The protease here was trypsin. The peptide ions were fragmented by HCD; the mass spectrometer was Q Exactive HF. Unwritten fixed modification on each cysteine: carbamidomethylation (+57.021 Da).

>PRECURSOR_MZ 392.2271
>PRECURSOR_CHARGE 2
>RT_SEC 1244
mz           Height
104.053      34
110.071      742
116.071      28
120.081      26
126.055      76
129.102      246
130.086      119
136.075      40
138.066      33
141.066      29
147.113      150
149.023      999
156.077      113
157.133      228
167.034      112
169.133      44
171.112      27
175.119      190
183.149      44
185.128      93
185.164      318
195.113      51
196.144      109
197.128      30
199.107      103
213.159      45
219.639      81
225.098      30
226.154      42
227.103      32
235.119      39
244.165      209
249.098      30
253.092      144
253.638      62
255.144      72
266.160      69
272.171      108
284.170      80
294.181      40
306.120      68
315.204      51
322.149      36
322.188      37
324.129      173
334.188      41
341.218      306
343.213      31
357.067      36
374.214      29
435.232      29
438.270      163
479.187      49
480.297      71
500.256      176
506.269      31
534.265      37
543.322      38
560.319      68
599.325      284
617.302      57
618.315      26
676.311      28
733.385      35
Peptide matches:
  ALVNNPR (fairly confident, 85%)
Modified residues: none
Theoretical neutral mass: 782.4399 Da
Mass error: -0.3 ppm
Bonds covered: 4 of 6
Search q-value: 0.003
Precursor neutral mass: 782.440 Da
Stretches of unproven order: A1-L2
Peaks accounted for: y1 (175.119); y2 (272.171); y4 (500.256); y5 (599.325); b2 (185.128); y2-NH3 (255.144); a2 (157.133)